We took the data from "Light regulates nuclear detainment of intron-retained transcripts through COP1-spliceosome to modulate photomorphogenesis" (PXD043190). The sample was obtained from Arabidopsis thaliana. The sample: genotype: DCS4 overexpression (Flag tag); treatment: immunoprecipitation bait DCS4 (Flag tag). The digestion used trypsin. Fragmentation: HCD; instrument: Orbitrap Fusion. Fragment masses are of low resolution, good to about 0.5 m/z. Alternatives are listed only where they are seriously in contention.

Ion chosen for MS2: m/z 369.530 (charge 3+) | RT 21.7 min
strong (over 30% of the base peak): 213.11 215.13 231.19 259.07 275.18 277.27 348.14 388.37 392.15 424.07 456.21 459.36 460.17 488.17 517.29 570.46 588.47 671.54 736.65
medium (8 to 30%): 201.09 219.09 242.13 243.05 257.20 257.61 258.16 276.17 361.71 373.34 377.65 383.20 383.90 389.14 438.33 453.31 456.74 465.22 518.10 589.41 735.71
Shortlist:
1) IEEM(ox)EAIKK (90%)
Elemental formula: C47H83N11O17S | Matched intensity: 32% | Bonds covered: 5 of 8 | Residues whose order the peaks leave open: I1-E2, E3-M4
Labelled peaks: y2 (275.18); y3 (388.37); y4 (459.36); y5 (588.47); b2 (243.05); y2-H2O (257.20); y2-NH3 (258.16); a2 (215.13); y5 isotope (589.41)